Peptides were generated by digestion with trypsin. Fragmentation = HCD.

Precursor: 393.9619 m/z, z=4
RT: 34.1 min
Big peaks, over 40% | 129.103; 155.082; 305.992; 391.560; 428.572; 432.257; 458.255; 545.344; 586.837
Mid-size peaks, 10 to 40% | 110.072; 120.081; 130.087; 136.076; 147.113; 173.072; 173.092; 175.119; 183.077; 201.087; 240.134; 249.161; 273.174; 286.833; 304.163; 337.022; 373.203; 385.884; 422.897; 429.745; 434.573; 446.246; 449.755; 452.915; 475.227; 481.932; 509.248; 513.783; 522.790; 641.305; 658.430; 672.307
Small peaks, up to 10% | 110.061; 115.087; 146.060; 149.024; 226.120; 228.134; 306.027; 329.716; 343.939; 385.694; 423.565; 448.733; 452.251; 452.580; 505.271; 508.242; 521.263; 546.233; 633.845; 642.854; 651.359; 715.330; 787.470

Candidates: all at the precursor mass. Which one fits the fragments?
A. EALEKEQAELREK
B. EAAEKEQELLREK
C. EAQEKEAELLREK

B, sequence EAAEKEQELLREK. Matched b and y ions: 7 for A, 15 for B and 11 for C.

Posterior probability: 99%
Peak assignments: y1 147.113; y3 432.257; y4 545.344; y4^2+ 273.174; y5 658.430; y5^2+ 329.716; y6 787.470; y8^2+ 522.790; y9^2+ 586.837; y9^3+ 391.560; y10^2+ 651.359; y10^3+ 434.573; y11^3+ 458.255; y12^3+ 481.932; b2 201.087; y1-H2O 129.103; y1-NH3 130.087; y7-NH3^2+ 449.755; y8-H2O^2+ 513.783; b2-H2O 183.077; a2 173.092